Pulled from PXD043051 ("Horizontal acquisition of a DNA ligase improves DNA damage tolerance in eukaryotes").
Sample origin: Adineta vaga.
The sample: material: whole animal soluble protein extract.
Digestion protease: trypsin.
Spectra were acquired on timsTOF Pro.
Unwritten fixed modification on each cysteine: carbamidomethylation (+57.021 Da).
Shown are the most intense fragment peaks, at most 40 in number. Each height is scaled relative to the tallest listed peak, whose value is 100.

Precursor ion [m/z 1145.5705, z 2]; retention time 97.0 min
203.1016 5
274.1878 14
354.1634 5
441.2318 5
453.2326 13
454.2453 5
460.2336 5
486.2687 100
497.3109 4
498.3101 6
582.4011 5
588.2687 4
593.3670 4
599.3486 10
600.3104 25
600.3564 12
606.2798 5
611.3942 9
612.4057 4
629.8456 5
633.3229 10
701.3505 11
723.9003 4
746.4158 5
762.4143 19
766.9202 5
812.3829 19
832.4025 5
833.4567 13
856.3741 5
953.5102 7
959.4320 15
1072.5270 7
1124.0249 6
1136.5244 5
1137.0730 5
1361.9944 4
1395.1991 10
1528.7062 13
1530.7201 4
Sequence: [Gln->pyro-Glu]-QIEVFTEELQEQAYIPDVR (confidence 0.99)
Mods: cyclisation to pyroglutamate on the N-terminus; Monoisotopic mass: 2289.1165 Da; Mass error: +4.3 ppm; Intensity explained: 64%; Cleavages seen: 11 of 18
Ion assignments:
* 486.2687 = y_4
* 600.3104 = b_5
* 812.3829 = b_7-H2O
* 762.4143 = y_6
* 959.4320 = b_8
* 274.1878 = y_2
* 833.4567 = y_7
* 453.2326 = b_4
* 1528.7062 = b_13
* 701.3505 = b_6
* 599.3486 = y_5
* 1072.5270 = b_9
* 1137.0730 = precursor-NH3 2+
* 354.1634 = b_3